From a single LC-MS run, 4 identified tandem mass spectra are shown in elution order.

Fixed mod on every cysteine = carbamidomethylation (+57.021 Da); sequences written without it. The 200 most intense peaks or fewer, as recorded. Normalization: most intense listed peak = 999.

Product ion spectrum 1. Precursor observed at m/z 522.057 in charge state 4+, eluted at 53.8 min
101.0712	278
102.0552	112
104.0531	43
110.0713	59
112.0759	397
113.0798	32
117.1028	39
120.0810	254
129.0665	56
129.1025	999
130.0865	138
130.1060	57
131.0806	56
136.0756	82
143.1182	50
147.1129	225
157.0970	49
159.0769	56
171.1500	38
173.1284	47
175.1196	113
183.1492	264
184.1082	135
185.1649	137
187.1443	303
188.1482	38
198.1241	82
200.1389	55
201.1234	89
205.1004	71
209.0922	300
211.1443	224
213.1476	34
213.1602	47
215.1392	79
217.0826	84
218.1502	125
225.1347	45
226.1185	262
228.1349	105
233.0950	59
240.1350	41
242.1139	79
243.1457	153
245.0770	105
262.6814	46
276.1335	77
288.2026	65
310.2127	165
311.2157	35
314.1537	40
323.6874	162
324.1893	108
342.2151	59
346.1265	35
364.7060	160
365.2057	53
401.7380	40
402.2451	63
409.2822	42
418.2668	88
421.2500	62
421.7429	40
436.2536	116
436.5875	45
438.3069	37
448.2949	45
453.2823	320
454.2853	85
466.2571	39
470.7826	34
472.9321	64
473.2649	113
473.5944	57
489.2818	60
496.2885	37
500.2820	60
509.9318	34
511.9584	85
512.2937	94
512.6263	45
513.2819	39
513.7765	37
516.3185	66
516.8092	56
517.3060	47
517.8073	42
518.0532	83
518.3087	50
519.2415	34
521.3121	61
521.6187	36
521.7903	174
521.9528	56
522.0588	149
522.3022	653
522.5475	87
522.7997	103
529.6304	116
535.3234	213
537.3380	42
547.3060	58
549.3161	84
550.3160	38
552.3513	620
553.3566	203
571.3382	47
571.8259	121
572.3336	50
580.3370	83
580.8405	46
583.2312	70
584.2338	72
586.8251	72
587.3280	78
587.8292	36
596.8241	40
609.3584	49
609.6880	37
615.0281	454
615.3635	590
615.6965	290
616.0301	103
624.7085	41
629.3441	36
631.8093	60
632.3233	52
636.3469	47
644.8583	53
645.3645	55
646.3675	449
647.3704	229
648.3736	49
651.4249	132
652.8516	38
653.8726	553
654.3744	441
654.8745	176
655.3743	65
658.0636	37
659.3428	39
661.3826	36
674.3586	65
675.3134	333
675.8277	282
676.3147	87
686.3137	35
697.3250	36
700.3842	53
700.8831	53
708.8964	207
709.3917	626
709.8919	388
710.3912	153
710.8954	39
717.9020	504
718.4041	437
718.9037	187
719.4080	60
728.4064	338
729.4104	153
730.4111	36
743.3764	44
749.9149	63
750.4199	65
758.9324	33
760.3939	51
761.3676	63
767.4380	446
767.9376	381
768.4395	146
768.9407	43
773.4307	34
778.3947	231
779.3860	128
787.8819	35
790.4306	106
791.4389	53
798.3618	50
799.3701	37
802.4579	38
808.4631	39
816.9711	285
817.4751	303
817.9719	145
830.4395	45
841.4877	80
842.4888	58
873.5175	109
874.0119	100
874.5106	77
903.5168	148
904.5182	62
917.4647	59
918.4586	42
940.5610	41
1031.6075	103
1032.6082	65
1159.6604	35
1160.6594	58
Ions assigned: y1 (147.1129), y2 (218.1502), y4 (418.2668), y5 (547.3060), y7 (790.4306), y8 (903.5168), y9 (1031.6075), y10 (1159.6604), y10(2+) (580.3370), y11(2+) (653.8726), y11(3+) (436.2536), y12(2+) (717.9020), y13(2+) (767.4380), y13(3+) (511.9584), y14(2+) (816.9711), y15(2+) (873.5175), y16(3+) (615.0281), b2 (243.1457), b4 (453.2823), b5 (552.3513), b6 (651.4249), y1-H2O (129.1025), y1-NH3 (130.0865), y2-H2O (200.1389), y2-NH3 (201.1234), y10-H2O(2+) (571.3382), y10-NH3(2+) (571.8259), y11-NH3(2+) (645.3645), y12-H2O(2+) (708.8964), y12-NH3(2+) (709.3917), y14-NH3(2+) (808.4631), b2-H2O (225.1347), b2-NH3 (226.1185), b5-NH3 (535.3234), parent(4+) (522.0588), PL-CO internal (183.1492), LV-CO internal (185.1649), PL internal (211.1443), LV internal (213.1602), ES internal (217.0826), VQ internal (228.1349), QF internal (276.1335), PLV internal (310.2127), PLVV internal (409.2822), KPLV internal (438.3069), PLVVQ internal (537.3380), Q immonium (101.0712), E immonium (102.0552), F immonium (120.0810), y1-H2O 13C (130.1060), PLV internal 13C (311.2157), y11(3+) 13C (436.5875), b4 13C (454.2853), y13(3+) 13C (512.2937), y13(3+) 13C2 (512.6263), b5 13C (553.3566), y10(2+) 13C (580.8405), y16(3+) 13C (615.3635), y16(3+) 13C2 (615.6965), y16(3+) 13C3 (616.0301), y11(2+) 13C (654.3744), y11(2+) 13C2 (654.8745), y11(2+) 13C3 (655.3743), y12-NH3(2+) 13C (709.8919), y12-NH3(2+) 13C2 (710.3912), y12-NH3(2+) 13C3 (710.8954), y12(2+) 13C (718.4041), y12(2+) 13C2 (718.9037), y12(2+) 13C3 (719.4080), y13(2+) 13C (767.9376), y13(2+) 13C2 (768.4395), y13(2+) 13C3 (768.9407), y7 13C (791.4389), y14(2+) 13C (817.4751), y14(2+) 13C2 (817.9719), y15(2+) 13C (874.0119), y15(2+) 13C2 (874.5106), y8 13C (904.5182), y9 13C (1032.6082)
Putative peptide: NKPLVVQFQKLDKESLAK
Chance of being right: 99%
Chemical formula: C95H161N25O27

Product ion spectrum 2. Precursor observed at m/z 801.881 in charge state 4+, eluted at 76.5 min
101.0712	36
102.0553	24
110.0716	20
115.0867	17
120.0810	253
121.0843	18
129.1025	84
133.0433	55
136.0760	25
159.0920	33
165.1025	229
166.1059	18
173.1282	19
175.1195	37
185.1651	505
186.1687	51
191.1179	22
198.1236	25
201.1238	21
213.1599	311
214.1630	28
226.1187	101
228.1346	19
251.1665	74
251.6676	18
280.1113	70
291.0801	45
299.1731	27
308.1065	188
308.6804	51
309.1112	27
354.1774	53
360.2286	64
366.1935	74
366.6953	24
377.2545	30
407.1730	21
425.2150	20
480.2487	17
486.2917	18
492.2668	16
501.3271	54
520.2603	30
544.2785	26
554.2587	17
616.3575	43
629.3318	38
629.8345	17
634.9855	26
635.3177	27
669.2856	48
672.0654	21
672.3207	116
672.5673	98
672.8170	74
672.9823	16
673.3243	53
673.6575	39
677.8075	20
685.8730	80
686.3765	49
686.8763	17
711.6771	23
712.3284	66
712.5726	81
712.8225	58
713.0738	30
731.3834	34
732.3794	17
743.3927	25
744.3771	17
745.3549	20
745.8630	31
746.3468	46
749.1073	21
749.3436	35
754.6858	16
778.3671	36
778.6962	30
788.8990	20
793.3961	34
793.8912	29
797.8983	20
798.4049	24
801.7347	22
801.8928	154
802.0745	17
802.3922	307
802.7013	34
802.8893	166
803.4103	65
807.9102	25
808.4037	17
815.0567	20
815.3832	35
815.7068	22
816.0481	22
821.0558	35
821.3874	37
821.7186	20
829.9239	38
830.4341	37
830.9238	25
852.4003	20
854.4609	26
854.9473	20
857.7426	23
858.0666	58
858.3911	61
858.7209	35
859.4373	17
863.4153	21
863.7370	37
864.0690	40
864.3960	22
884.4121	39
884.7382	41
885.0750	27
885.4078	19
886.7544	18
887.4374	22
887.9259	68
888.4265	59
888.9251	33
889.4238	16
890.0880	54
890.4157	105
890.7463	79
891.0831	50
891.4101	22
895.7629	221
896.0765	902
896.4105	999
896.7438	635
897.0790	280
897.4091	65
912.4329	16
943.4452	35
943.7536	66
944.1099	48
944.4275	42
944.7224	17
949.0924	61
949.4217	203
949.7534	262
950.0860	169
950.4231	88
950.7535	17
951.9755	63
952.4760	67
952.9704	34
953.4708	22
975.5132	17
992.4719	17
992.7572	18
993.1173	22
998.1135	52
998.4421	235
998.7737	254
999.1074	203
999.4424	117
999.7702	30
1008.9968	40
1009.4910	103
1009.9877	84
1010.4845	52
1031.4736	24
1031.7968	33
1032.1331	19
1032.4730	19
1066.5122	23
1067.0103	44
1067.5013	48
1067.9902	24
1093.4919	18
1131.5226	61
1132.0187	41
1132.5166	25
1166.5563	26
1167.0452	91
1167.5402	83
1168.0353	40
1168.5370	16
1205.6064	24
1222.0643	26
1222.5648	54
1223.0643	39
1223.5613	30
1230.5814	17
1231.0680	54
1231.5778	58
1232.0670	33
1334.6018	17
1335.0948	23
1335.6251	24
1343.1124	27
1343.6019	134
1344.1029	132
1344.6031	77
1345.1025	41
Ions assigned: y1 (175.1195), y4 (501.3271), y4(2+) (251.1665), y5 (616.3575), y5(2+) (308.6804), y6 (731.3834), y6(2+) (366.1935), y8(2+) (480.2487), y9(2+) (544.2785), y11(2+) (629.3318), y12(2+) (685.8730), y13(2+) (743.3927), y14(2+) (807.9102), y15(2+) (887.9259), y16(2+) (951.9755), y16(3+) (634.9855), y17(2+) (1008.9968), y18(2+) (1066.5122), y20(2+) (1166.5563), y21(2+) (1230.5814), y22(3+) (863.4153), y23(3+) (895.7629), y24(3+) (949.0924), y25(3+) (998.1135), b2 (213.1599), b3 (360.2286), b4 (520.2603), y16-NH3(2+) (943.4452), y21-NH3(2+) (1222.0643), y23-NH3(2+) (1334.6018), b23-H2O(2+) (1343.6019), a2 (185.1651), a4 (492.2668), GIQ internal (299.1731), PQQ internal (354.1774), VFC internal (407.1730), PQQA internal (425.2150), PQQAE internal (554.2587), PQQAED internal (669.2856), Q immonium (101.0712), E immonium (102.0553), F immonium (120.0810), C(cam) immonium (133.0433), F immonium 13C (121.0843), a2 13C (186.1687), b2 13C (214.1630), y4(2+) 13C (251.6676), y6(2+) 13C (366.6953), y11(2+) 13C (629.8345), y16(3+) 13C (635.3177), y12(2+) 13C (686.3765), y12(2+) 13C2 (686.8763), y15(2+) 13C (888.4265), y15(2+) 13C2 (888.9251), y15(2+) 13C3 (889.4238), y16(2+) 13C (952.4760), y16(2+) 13C2 (952.9704), y16(2+) 13C3 (953.4708), y18(2+) 13C (1067.0103), y21-NH3(2+) 13C (1222.5648), y21-NH3(2+) 13C2 (1223.0643), y21-NH3(2+) 13C3 (1223.5613), y23-NH3(2+) 13C (1335.0948), b23-H2O(2+) 13C (1344.1029), b23-H2O(2+) 13C2 (1344.6031), b23-H2O(2+) 13C3 (1345.1025)
Putative peptide: LVFCPQQAEDNKCEDIGIQIDDDGIRR
Chance of being right: 99%
Chemical formula: C133H214N40O48S2

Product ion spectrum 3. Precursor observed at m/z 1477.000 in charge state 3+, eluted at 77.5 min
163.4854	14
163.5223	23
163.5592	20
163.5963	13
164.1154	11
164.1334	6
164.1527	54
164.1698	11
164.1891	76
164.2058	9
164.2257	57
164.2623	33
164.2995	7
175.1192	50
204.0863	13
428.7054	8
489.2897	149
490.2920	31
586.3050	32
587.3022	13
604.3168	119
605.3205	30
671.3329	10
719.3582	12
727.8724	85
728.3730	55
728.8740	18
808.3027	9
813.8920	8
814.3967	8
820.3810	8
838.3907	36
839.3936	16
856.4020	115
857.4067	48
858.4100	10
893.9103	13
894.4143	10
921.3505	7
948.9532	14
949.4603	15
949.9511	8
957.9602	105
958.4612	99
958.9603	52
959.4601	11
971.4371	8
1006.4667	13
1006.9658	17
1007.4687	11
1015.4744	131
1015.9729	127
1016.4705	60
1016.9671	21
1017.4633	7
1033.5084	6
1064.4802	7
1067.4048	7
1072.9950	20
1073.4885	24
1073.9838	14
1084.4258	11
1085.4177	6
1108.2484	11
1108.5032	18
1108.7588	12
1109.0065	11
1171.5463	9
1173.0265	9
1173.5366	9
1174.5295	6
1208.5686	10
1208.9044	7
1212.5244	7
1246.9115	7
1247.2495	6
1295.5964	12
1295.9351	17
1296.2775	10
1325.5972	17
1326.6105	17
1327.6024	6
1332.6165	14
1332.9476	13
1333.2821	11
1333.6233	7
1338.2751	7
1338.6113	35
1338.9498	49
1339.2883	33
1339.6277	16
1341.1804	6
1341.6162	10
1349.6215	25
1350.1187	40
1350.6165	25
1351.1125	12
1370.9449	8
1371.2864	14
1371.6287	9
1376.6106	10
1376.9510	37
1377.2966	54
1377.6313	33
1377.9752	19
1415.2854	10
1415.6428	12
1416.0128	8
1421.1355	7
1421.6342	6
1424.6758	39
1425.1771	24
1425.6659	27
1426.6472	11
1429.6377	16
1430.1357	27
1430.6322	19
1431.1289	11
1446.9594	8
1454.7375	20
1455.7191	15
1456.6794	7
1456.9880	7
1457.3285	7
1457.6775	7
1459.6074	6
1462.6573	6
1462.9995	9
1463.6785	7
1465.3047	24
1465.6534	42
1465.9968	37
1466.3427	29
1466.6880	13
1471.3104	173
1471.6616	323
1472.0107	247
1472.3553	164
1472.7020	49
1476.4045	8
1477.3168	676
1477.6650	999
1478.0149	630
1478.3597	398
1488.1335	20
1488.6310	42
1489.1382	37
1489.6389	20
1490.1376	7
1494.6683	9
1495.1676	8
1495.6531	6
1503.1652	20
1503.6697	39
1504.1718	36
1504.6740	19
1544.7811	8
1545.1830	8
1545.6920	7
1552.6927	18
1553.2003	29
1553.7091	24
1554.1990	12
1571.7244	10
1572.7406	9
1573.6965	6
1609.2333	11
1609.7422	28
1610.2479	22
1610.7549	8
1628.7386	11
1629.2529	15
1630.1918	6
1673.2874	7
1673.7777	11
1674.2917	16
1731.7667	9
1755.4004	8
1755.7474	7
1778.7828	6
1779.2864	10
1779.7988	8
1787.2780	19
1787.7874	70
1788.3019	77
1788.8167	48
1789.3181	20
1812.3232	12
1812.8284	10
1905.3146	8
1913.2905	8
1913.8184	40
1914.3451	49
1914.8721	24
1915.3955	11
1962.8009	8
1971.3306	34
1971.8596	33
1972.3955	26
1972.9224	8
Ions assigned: y1 (175.1192), y4 (489.2897), y5 (604.3168), y7 (856.4020), y7(2+) (428.7054), y8 (971.4371), y10 (1171.5463), y12(2+) (671.3329), y13 (1454.7375), y13(2+) (727.8724), y15(2+) (813.8920), y16(2+) (893.9103), y17(2+) (957.9602), y18(2+) (1015.4744), y19(2+) (1072.9950), y21(2+) (1173.0265), y24(2+) (1349.6215), y25(2+) (1429.6377), y26(2+) (1503.1652), y27(2+) (1552.6927), y28(2+) (1609.2333), y29(2+) (1673.2874), b8 (921.3505), b9 (1084.4258), b10 (1212.5244), b11 (1325.5972), b12 (1424.6758), b13 (1571.7244), b14 (1731.7667), b25(2+) (1488.1335), b31(2+) (1787.2780), y5-H2O (586.3050), y7-H2O (838.3907), y13-NH3(2+) (719.3582), y15-NH3 (1609.7422), y17-H2O(2+) (948.9532), y18-H2O(2+) (1006.4667), y19-NH3(2+) (1064.4802), y25-NH3(2+) (1421.1355), y26-NH3(2+) (1494.6683), b9-NH3 (1067.4048), b31-NH3(2+) (1778.7828), parent-NH3(3+) (1471.3104), y4 13C (490.2920), y5 13C (605.3205), y13(2+) 13C (728.3730), y13(2+) 13C2 (728.8740), y15(2+) 13C (814.3967), y7-H2O 13C (839.3936), y7 13C (857.4067), y7 13C2 (858.4100), y16(2+) 13C (894.4143), y17-H2O(2+) 13C (949.4603), y17(2+) 13C (958.4612), y17(2+) 13C2 (958.9603), y17(2+) 13C3 (959.4601), y18-H2O(2+) 13C (1006.9658), y18-H2O(2+) 13C2 (1007.4687), y18(2+) 13C (1015.9729), y18(2+) 13C2 (1016.4705), y18(2+) 13C3 (1016.9671), y19(2+) 13C (1073.4885), y19(2+) 13C2 (1073.9838), y21(2+) 13C (1173.5366), b11 13C (1326.6105), b11 13C2 (1327.6024), y24(2+) 13C (1350.1187), y24(2+) 13C2 (1350.6165), y24(2+) 13C3 (1351.1125), y25-NH3(2+) 13C (1421.6342), y25(2+) 13C (1430.1357), y25(2+) 13C2 (1430.6322), y25(2+) 13C3 (1431.1289), b25(2+) 13C (1488.6310), b25(2+) 13C2 (1489.1382), b25(2+) 13C3 (1489.6389), y26-NH3(2+) 13C (1495.1676), y26(2+) 13C (1503.6697), y26(2+) 13C2 (1504.1718), y26(2+) 13C3 (1504.6740), y27(2+) 13C (1553.2003), y27(2+) 13C2 (1553.7091), y27(2+) 13C3 (1554.1990), b13 13C (1572.7406), y15-NH3 13C (1610.7549), y29(2+) 13C (1673.7777), y29(2+) 13C2 (1674.2917), b31-NH3(2+) 13C (1779.2864), b31-NH3(2+) 13C2 (1779.7988), b31(2+) 13C (1787.7874), b31(2+) 13C2 (1788.3019), b31(2+) 13C3 (1788.8167)
Putative peptide: VSDDEFNNYKLVFCPQQAEDDKCGDIGISIDHDDGTRR
Chance of being right: 99%
Chemical formula: C185H282N54O69S2

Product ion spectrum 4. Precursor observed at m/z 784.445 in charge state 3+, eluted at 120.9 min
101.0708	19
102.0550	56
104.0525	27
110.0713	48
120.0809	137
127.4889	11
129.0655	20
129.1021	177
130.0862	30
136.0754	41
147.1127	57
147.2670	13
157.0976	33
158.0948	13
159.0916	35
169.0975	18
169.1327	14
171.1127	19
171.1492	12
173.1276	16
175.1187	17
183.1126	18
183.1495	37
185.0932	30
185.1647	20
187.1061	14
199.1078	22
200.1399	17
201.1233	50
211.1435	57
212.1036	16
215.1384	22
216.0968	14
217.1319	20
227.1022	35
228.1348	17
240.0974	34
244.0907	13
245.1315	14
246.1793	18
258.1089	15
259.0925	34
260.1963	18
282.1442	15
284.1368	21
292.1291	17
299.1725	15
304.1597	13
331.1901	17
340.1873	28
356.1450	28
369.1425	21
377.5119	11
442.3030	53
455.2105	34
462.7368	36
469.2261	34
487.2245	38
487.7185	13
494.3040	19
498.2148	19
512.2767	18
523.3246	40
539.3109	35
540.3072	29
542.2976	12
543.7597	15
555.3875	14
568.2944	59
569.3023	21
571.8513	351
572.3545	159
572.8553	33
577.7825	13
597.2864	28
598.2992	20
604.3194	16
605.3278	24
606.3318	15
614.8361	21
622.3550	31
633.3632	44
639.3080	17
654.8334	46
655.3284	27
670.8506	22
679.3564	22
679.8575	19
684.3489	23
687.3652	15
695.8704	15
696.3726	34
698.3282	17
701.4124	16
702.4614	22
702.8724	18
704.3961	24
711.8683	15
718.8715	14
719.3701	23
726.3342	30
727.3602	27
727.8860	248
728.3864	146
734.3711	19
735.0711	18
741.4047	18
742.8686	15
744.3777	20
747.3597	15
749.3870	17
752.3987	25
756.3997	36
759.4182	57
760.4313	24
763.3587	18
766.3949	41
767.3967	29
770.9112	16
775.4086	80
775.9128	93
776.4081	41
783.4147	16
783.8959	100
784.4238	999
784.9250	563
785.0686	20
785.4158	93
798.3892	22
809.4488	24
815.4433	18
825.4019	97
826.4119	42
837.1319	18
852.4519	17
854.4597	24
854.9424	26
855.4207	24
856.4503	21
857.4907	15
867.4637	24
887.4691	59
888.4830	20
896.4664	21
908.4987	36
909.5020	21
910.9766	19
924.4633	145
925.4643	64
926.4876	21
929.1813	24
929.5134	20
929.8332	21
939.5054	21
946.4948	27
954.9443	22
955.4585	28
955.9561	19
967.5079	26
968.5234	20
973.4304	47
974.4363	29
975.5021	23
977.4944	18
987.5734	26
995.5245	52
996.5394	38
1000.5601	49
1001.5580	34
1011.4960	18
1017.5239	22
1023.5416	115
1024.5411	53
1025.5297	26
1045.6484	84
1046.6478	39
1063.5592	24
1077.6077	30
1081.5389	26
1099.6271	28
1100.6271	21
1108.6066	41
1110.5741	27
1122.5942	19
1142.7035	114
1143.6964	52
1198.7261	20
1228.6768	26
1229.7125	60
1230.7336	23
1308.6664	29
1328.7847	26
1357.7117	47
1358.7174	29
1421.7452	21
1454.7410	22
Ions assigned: y1 (147.1127), y2 (246.1793), y3(2+) (173.1276), y4 (442.3030), y5 (555.3875), y6 (702.4614), y9 (1045.6484), y9(2+) (523.3246), y10 (1142.7035), y10(2+) (571.8513), y11 (1229.7125), y12 (1328.7847), b5 (498.2148), b6 (597.2864), b8 (825.4019), b9 (924.4633), b10 (1023.5416), b11 (1122.5942), y1-H2O (129.1021), y1-NH3 (130.0862), a2 (169.1327), a9 (896.4664), SPP internal (282.1442), E immonium (102.0550), F immonium (120.0809), y10(2+) 13C (572.3545), y10(2+) 13C2 (572.8553), b8 13C (826.4119), b9 13C (925.4643), b10 13C (1024.5411), y9 13C (1046.6478)
Putative peptide: VPGEDVVEVVVSPPFVFLPVVK
Chance of being right: 90%
Chemical formula: C114H179N23O30

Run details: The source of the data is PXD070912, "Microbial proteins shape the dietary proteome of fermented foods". Sample conditions: material: tempeh; extract: SDS lysate, S-Trap tryptic peptides. Protease: trypsin. Note that the data were acquired on Orbitrap Exploris 480 with HCD fragmentation.